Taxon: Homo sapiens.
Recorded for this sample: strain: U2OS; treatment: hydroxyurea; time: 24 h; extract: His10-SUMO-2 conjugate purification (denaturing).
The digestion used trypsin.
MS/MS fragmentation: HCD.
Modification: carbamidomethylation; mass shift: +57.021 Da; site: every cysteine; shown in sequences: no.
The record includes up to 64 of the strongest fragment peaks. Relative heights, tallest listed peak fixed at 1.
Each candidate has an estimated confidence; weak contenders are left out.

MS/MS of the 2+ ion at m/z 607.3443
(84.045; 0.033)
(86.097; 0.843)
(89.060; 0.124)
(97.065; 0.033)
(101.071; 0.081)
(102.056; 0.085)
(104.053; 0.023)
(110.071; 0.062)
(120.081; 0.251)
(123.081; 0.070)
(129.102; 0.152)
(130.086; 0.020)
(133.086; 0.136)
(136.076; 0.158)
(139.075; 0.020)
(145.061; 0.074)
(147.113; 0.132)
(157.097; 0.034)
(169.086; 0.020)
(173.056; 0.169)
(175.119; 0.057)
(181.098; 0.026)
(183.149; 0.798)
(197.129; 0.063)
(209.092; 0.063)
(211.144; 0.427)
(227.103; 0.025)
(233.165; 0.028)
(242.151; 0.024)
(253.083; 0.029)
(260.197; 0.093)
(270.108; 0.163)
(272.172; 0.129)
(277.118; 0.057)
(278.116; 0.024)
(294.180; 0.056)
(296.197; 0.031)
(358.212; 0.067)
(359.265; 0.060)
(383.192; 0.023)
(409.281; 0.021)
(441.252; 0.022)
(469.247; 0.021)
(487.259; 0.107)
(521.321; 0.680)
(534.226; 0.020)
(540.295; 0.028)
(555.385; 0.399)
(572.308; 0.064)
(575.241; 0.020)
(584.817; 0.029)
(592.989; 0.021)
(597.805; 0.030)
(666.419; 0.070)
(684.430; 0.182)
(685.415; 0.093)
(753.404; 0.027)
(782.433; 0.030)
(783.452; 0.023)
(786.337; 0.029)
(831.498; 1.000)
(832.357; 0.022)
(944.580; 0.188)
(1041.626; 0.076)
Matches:
1. (carb)-EPIFEPVVLK | 0.99
Modifications: carbamylation on the N-terminus
Explained intensity: 80%
From protein: Autism susceptibility gene 2 protein (AUTS2, Q8WXX7)
Taxon: Homo sapiens
Neutral mass: 1212.674 Da
Assigned peaks: 831.498 = y7, 86.097 = immonium L/I, 183.149 = internal-PI-CO, 521.321 = y9 2+, 211.144 = internal-PI, 555.385 = y5, 120.081 = immonium F, 944.580 = y8, 684.430 = y6, 173.056 = b1, 270.108 = b2, 129.102 = y1-H2O, 147.113 = y1, 487.259 = internal-PIFE, 260.197 = y2, 102.056 = immonium E, 1041.626 = y9, 145.061 = a1, 666.419 = y6-H2O, 358.212 = internal-PIF, 209.092 = internal-EP-H2O, 197.129 = internal-PV, 359.265 = y3, 277.118 = internal-FE, 84.045 = immonium E-H2O, 296.197 = internal-PVV, 227.103 = internal-EP, 383.192 = b3, 409.281 = internal-PVVL, 130.086 = y1-NH3